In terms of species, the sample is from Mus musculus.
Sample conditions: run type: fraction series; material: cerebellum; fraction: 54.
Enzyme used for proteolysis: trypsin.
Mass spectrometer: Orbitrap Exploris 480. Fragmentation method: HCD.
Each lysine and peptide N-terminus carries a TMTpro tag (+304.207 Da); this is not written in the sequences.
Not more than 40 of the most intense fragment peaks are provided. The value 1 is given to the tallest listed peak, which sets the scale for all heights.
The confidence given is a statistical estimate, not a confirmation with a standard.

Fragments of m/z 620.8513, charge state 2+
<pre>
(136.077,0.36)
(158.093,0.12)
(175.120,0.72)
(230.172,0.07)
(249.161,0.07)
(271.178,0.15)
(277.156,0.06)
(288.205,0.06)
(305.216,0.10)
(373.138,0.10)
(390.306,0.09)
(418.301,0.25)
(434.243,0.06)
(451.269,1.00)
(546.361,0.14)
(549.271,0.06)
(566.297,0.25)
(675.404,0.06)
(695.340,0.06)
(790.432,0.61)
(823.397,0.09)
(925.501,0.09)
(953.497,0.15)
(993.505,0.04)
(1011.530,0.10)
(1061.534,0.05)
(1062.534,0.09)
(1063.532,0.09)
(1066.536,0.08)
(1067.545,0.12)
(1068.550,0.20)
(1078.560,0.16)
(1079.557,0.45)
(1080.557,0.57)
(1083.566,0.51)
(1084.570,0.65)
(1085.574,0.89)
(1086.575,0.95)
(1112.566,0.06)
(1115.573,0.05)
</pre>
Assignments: 451.269: y3+, 175.120: y1+, 790.432: b4+, 136.077: immonium Y, 566.297: y4+, 418.301: b1+, 953.497: b5+, 271.178: y2-NH3+, 546.361: b2+, 158.093: y1-NH3+, 373.138: internal QED, 305.216: whole tag, 925.501: a5+, 390.306: a1+, 823.397: y6+, 249.161: internal YL-CO, 695.340: y5+, 549.271: y4-NH3+, 277.156: internal YL, 675.404: b3+, 434.243: y3-NH3+, 288.205: y2+
Leading candidate: IQEDYLR
Estimated confidence: 0.99
Modified residues: only the fixed ones; Theoretical neutral mass: 1239.6784 Da; Precursor mass error: +7.8 ppm; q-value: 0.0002; Neutral mass: 1239.688 Da